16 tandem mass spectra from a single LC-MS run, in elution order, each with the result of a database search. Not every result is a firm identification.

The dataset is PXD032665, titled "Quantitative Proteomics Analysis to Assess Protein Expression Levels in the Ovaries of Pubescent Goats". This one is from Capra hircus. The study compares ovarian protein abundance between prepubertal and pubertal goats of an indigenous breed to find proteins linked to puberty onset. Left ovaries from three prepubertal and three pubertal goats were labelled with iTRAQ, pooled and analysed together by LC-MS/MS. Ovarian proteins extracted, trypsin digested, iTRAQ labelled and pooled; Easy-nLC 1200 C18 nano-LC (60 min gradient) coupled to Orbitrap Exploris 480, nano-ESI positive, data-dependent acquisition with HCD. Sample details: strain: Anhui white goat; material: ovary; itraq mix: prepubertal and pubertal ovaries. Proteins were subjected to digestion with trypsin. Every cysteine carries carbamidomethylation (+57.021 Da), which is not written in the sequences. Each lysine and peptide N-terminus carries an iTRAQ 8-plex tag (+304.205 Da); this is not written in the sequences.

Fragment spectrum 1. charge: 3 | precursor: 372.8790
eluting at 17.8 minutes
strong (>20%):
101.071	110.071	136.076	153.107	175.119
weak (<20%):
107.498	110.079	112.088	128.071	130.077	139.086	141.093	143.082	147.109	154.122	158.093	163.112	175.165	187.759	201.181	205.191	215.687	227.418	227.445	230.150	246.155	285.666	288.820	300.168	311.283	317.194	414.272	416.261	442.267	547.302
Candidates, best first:
1. HQMVAAR	95%
Elemental formula: C40[13C]7H81N16[15N]O12S
Neutral mass: 1115.615 Da
Peak assignments: {"imm Q": 101.07, "imm H": 110.07, "imm R-17": 112.09, "int. AA": 143.08, "y1-17": 158.09, "y1": 175.12, "y2": 246.16, "b2(2+)": 285.67, "y3-17": 300.17, "y3": 317.19, "a1": 414.27, "y4": 416.26, "b1": 442.27, "y5": 547.30}

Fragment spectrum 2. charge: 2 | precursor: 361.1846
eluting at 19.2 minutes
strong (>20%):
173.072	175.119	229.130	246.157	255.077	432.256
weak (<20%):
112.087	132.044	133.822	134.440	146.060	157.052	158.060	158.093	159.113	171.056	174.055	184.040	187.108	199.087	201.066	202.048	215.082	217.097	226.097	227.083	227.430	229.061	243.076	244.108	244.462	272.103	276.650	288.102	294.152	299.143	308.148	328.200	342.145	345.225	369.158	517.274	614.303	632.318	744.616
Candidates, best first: no confident match
Neutral mass: 720.355 Da

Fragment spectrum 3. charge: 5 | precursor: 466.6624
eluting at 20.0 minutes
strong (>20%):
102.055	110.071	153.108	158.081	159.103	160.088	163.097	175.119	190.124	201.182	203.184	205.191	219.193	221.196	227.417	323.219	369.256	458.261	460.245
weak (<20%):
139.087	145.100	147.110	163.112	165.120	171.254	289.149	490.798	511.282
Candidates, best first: no reliable match
Neutral mass: 2328.276 Da

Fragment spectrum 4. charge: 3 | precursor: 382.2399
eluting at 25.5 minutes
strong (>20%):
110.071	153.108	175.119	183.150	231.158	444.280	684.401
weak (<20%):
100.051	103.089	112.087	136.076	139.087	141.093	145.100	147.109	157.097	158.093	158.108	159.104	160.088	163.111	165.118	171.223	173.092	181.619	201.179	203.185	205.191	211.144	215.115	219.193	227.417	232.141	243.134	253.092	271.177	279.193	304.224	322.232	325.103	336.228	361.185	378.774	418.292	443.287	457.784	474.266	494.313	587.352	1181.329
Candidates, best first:
1. RPLLEGR	95%
Elemental formula: C43[13C]7H89N16[15N]O13
Neutral mass: 1143.698 Da
Peak assignments: {"imm R-17": 112.09, "y1-17": 158.09, "y1": 175.12, "y2-17": 215.12, "b1(2+)": 231.16, "y2": 232.14, "b2-17(2+)": 271.18, "b3(2+)": 336.23, "y3": 361.19, "y4": 474.27, "y5": 587.35, "y6": 684.40}

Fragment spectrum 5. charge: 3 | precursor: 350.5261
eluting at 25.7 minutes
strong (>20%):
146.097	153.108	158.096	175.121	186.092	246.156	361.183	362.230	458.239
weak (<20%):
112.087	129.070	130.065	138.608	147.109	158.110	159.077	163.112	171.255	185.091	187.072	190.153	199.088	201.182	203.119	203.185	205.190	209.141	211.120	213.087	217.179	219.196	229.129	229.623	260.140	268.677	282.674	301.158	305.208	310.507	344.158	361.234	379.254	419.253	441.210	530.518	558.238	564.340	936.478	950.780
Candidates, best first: unidentified
Neutral mass: 1048.556 Da

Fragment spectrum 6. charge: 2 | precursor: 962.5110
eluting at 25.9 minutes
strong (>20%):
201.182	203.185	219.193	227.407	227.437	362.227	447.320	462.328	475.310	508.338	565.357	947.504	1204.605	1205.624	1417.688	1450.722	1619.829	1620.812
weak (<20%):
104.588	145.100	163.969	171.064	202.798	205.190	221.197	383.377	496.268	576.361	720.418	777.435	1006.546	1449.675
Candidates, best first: no confident match
Neutral mass: 1923.007 Da

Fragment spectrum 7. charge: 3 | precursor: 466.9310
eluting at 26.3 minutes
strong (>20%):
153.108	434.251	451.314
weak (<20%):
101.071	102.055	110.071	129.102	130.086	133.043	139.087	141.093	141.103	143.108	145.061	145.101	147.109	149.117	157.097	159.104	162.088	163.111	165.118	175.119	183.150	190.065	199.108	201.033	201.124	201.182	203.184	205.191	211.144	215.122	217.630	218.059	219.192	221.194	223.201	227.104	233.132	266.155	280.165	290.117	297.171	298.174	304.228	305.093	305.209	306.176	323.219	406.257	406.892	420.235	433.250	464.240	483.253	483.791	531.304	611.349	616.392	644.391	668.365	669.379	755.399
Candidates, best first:
1. EPLSGCK	90%
Elemental formula: C46[13C]14H103N15[15N]2O18S
Neutral mass: 1397.771 Da
Peak assignments: {"imm E": 102.06, "imm C(cam)": 133.04, "int. SG": 145.06, "int. PL-28": 183.15, "int. GC-28": 190.07, "int. LS": 201.12, "int. PL": 211.14, "int. GC": 218.06, "int. PLS-18": 280.17, "int. PLS": 298.17, "intact tag": 305.21, "y2(2+)": 306.18, "a1": 406.26, "b1": 434.25, "y1": 451.31, "b2": 531.30, "y2": 611.35, "a3": 616.39, "b3": 644.39, "y3": 668.37, "y4": 755.40}

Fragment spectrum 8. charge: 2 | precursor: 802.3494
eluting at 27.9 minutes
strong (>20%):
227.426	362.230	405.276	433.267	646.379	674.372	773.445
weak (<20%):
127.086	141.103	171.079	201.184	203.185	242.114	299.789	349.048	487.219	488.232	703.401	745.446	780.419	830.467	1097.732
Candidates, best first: no reliable match
Neutral mass: 1602.684 Da

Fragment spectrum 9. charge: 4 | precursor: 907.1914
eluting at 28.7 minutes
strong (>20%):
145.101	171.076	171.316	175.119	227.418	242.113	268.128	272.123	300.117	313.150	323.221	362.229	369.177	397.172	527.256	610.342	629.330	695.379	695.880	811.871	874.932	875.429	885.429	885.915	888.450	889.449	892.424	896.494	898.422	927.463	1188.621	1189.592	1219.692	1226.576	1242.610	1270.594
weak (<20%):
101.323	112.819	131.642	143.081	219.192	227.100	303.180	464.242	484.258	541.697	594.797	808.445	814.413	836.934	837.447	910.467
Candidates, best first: no reliable match
Neutral mass: 3624.736 Da

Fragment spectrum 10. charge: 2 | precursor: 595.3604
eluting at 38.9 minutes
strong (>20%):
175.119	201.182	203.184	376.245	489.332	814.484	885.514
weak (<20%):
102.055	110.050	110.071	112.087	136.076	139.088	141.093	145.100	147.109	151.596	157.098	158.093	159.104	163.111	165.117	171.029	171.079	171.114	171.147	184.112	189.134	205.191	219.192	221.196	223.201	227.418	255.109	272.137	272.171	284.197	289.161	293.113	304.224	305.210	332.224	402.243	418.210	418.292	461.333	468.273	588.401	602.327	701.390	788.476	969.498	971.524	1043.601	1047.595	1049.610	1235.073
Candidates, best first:
1. ALVAELNR	80%
Neutral mass: 1188.706 Da
Peak assignments: {"imm E": 102.06, "imm R-17": 112.09, "y1-17": 158.09, "y1": 175.12, "y2-17": 272.14, "int. LVA": 284.20, "y2": 289.16, "intact tag": 305.21, "b1": 376.25, "y3": 402.24, "a2": 461.33, "b2": 489.33, "b3": 588.40, "y5": 602.33, "y6": 701.39, "b5": 788.48, "y7": 814.48}

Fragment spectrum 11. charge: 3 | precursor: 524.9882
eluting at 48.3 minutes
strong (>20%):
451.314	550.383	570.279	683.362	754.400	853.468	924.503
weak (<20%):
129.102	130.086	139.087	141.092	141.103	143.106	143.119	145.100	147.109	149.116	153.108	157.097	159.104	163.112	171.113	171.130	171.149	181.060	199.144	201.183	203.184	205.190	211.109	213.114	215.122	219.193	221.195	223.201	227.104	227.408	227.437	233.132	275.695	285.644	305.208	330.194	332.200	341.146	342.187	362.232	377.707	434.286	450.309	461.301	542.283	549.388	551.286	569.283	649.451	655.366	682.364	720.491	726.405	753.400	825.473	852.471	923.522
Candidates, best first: no peptide assigned
Neutral mass: 1571.943 Da

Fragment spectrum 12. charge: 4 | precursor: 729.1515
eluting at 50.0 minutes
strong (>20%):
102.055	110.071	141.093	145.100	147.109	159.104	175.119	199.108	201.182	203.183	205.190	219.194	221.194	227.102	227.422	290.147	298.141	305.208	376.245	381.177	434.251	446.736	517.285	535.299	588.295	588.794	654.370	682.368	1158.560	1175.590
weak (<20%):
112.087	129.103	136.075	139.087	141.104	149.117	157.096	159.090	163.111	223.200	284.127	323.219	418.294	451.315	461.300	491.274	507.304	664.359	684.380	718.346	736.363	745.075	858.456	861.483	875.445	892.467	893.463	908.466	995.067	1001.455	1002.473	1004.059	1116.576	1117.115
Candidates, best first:
1. ETFPEATIIKPADIFGREDR	90%
Elemental formula: C117[13C]14H209N33[15N]2O39
Neutral mass: 2912.577 Da
Peak assignments: {"imm E": 102.06, "imm R-17": 112.09, "y1": 175.12, "int. PAD": 284.13, "y2": 290.15, "int. PEA": 298.14, "b1": 434.25, "y7(2+)": 446.74, "a2": 507.30, "b2-18": 517.29, "b2": 535.30, "y10(2+)": 588.30, "y10(2+)+i": 588.79, "a3": 654.37, "b3-18": 664.36, "b3": 682.37, "y7-17": 875.45, "y7": 892.47, "y7+i": 893.46, "b5": 908.47, "y15-17(2+)": 995.07, "y10-17": 1158.56, "y10": 1175.59}

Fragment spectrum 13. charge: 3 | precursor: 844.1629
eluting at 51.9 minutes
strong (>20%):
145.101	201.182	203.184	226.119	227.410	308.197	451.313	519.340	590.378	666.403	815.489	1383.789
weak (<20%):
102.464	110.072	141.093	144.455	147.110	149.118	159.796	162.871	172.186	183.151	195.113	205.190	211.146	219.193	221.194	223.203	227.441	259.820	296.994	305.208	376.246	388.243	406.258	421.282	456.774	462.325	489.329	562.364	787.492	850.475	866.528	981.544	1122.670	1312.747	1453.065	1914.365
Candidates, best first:
1. TLAPQPPLISNLDSISQK	98%
Elemental formula: C99[13C]14H192N28[15N]2O34
Neutral mass: 2529.467 Da
Peak assignments: {"intact tag": 305.21, "int. PPL": 308.20, "b1": 406.26, "y1": 451.31, "b2": 519.34, "b3": 590.38, "y3": 666.40, "a5": 787.49, "b5": 815.49, "y5": 866.53, "y6": 981.54, "b8": 1122.67}

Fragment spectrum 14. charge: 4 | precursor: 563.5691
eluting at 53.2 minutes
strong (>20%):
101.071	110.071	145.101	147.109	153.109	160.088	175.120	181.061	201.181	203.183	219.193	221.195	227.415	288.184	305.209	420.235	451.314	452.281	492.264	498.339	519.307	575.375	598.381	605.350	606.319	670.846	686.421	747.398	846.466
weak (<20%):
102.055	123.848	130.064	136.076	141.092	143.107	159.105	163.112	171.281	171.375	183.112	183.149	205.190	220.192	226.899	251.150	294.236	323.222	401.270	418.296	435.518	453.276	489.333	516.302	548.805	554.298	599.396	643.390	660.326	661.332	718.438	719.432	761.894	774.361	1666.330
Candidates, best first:
1. DVPMVHLDEVTLFK	99%
Elemental formula: C89[13C]14H167N23[15N]2O28S
Neutral mass: 2250.247 Da
Peak assignments: {"imm E": 102.06, "imm H": 110.07, "intact tag": 305.21, "b1": 420.24, "y1": 451.31, "b6(2+)": 492.26, "b2": 519.31, "b7(2+)": 548.81, "y2": 598.38, "b8(2+)": 606.32, "b9(2+)": 670.85, "b4": 747.40, "b11-18(2+)": 761.89, "b5": 846.47}

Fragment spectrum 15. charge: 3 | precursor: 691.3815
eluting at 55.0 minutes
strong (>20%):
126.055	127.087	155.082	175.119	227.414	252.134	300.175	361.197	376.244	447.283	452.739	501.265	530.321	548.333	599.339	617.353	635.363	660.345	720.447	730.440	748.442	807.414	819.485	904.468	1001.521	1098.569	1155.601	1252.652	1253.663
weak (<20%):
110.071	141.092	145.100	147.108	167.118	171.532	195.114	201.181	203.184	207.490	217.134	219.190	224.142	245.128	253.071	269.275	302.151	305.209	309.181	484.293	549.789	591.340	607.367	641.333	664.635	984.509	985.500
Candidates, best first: no peptide assigned
Neutral mass: 2071.123 Da

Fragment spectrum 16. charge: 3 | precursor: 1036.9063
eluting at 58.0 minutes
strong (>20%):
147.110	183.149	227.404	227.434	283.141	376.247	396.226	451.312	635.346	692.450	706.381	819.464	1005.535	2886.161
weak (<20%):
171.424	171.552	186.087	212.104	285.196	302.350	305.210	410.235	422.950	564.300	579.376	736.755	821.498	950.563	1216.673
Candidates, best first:
1. AGMAAIADPLGQLSPNALYEELQK	90%
Elemental formula: C124[13C]14H226N34[15N]2O42S
Neutral mass: 3107.697 Da
Peak assignments: {"int. GQ": 186.09, "int. PN": 212.10, "int. PNA": 283.14, "intact tag": 305.21, "b1": 376.25, "y1": 451.31, "b3": 564.30, "y2": 579.38, "b4": 635.35, "y3": 692.45, "b5": 706.38, "b6": 819.46, "y4": 821.50, "y5": 950.56, "b8": 1005.54}